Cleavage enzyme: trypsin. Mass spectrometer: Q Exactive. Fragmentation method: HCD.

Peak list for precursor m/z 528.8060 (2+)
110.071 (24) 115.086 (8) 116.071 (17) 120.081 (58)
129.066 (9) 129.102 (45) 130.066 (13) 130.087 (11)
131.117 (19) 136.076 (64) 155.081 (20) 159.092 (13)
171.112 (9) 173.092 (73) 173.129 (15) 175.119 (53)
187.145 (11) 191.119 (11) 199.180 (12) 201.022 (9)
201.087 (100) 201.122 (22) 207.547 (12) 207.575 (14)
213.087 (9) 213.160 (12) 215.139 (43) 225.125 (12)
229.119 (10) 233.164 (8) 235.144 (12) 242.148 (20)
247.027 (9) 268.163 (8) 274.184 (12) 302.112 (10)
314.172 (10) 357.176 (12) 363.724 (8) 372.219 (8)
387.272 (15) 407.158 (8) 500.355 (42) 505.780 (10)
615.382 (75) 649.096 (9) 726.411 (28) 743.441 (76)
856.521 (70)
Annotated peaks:
y1	175.12
y2	274.18
y3	387.27
y4	500.36
y5	615.38
y6	743.44
y6^2	372.22
y7	856.52
b2	201.09
b3	314.17
y6-NH3	726.41
a2	173.09
internal DL-CO	201.12
internal LV	213.16
internal DL	229.12
internal LQ	242.15
internal LQD	357.18
Proposed sequence: AELQDLLVR (confidence 0.99)
Modifications: none
Molecular formula: C46H81N13O15
Precursor error: -0.1 ppm
Bond coverage: 7 of 8
Measured neutral mass: 1055.597 Da
Residues whose order the peaks leave open: A1-E2